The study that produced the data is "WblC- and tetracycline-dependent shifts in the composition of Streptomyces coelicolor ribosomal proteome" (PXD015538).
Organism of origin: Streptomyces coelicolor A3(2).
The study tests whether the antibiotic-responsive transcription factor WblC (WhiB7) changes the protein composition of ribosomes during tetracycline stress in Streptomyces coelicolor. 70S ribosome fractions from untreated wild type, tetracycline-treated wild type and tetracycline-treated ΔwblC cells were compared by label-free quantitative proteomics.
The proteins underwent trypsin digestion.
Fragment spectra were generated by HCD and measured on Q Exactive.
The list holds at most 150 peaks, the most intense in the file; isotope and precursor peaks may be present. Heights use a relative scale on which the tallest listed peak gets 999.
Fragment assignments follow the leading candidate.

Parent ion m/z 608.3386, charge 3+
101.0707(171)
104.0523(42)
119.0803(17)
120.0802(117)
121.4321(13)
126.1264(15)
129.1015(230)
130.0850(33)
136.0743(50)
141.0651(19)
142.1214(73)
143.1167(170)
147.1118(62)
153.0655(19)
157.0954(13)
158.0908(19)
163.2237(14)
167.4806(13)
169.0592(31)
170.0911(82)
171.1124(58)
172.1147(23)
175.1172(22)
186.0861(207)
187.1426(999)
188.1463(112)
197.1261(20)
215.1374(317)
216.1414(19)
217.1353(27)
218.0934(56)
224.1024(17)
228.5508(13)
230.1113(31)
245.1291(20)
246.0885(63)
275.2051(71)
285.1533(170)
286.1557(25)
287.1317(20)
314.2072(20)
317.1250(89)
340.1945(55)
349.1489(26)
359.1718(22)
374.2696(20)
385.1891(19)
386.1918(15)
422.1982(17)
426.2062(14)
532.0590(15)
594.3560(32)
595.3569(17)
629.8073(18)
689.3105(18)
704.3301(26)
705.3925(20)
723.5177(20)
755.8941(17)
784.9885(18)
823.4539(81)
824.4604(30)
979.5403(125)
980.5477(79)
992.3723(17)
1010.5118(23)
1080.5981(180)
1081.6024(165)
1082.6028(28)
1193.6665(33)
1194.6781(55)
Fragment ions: 101.0707 is imm(Q) | 104.0523 is imm(M) | 129.1015 is y_1-H2O | 130.0850 is y_1-NH3 | 136.0743 is imm(Y) | 143.1167 is VA-CO internal | 147.1118 is y_1 | 157.0954 is GV internal | 158.0908 is AN-CO internal | 171.1124 is VA internal | 186.0861 is AN internal | 187.1426 is a_2 | 188.1463 is a_2 13C | 197.1261 is b_2-H2O | 215.1374 is b_2 | 216.1414 is b_2 13C | 217.1353 is MI-CO internal | 218.0934 is NM-CO internal | 230.1113 is TQ internal | 245.1291 is MI internal | 246.0885 is NM internal | 275.2051 is y_2 | 285.1533 is VAN internal | 286.1557 is VAN internal 13C | 287.1317 is TQG internal | 314.2072 is b_3 | 317.1250 is ANM internal | 349.1489 is QGY internal | 359.1718 is NMI internal | 374.2696 is y_3 | 594.3560 is y_5 | 595.3569 is y_5 13C | 705.3925 is y_6-NH3 | 823.4539 is y_7 | 824.4604 is y_7 13C | 979.5403 is y_9 | 980.5477 is y_9 13C | 1080.5981 is y_10 | 1081.6024 is y_10 13C | 1082.6028 is y_10 13C2 | 1193.6665 is y_11
Leading candidate: TLVANMITGVTQGYVKK [99%]
Mods: none | Formula: C81H139N21O24S | Calculated mass: 1822.0023 Da | Cleavages seen: 10 of 16 | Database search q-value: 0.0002 | Protein: Large ribosomal subunit protein uL6 (rplF, P46786) | Measured neutral mass: 1821.994 Da | Order not shown by the fragments: T1-L2, A4-M6, G9-V10, T11-Q12, G13-Y14